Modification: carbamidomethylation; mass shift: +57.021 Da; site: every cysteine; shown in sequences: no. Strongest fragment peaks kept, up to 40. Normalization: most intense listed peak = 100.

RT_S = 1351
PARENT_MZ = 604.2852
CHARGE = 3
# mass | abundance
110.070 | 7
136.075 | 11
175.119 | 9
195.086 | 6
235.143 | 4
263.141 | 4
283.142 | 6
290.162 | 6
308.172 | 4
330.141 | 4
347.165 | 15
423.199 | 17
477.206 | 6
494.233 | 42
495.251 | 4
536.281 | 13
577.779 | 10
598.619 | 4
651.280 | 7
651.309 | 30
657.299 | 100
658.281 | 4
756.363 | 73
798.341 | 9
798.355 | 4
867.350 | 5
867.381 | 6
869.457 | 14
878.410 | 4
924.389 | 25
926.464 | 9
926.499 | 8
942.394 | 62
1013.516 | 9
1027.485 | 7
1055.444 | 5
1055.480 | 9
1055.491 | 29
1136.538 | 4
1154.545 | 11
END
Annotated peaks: 175.119 (y1+), 347.165 (y3+), 494.233 (y4+), 657.299 (y5+), 756.363 (y6+), 869.457 (y7+), 926.464 (y8+), 1013.516 (y9+), 195.086 (b2+), 308.172 (b3+), 423.199 (b4+), 536.281 (b5+), 651.309 (b6+), 798.341 (b7+), 942.394 (b9+), 1055.480 (b10+), 1154.545 (b11+), 577.779 (b11++), 330.141 (y3-NH3+), 477.206 (y4-NH3+), 290.162 (b3-H2O+), 924.389 (b9-H2O+), 1136.538 (b11-H2O+), 1027.485 (a10+), 598.619 (p-NH3+++), 235.143 (internal-VY-CO), 263.141 (internal-VY), 110.070 (imm. H), 136.075 (imm. Y)
First choice: HGLDLDM[Oxidation]SGLVYFGDR
Estimated probability: 99%
Modifications: oxidation on M7 | Precursor error: -1.0 ppm | Share of listed intensity explained: 87% | Cleavages seen: 13 of 15 | Observed mass: 1809.834 Da | Stretches of unproven order: H1-G2, G14-D15

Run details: Conditions of this sample: organism: Mycobacterium bovis BCG; medium: Sauton medium; extract: SDS-PAGE gel band, in-gel trypsin digest. Digestion of the proteins employed trypsin. Data acquired on TripleTOF 5600.